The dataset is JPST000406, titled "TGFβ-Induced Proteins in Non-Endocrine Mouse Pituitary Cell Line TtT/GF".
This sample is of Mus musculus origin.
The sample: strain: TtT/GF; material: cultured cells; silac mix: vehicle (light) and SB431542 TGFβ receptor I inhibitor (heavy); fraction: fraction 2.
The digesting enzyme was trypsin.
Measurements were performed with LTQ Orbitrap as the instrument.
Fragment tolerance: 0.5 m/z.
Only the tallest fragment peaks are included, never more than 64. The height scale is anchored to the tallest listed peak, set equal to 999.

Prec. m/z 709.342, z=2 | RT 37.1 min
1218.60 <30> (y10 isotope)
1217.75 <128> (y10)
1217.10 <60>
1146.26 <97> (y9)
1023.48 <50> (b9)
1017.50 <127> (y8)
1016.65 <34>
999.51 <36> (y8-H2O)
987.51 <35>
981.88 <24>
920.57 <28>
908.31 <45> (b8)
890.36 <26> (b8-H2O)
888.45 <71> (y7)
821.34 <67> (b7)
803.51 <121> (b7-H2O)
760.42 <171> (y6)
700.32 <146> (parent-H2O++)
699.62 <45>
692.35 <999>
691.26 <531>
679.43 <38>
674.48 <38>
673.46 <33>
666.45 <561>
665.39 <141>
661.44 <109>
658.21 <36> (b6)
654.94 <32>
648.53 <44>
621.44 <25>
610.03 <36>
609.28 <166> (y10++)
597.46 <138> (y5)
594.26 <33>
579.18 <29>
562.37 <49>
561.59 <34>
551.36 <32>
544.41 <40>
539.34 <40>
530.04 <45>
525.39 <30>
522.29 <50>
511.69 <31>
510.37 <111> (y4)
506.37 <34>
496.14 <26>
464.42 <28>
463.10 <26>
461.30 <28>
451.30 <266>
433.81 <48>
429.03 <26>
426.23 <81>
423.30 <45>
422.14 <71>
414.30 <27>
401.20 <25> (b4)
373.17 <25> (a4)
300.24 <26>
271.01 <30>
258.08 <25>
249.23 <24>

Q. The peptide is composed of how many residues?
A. Residues: 12.

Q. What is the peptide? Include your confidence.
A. SIAEEQYSDLEK[Label:13C(6)]
Probability: 99%

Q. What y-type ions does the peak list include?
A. y4, y5, y6, y7, y8, y9 and y10.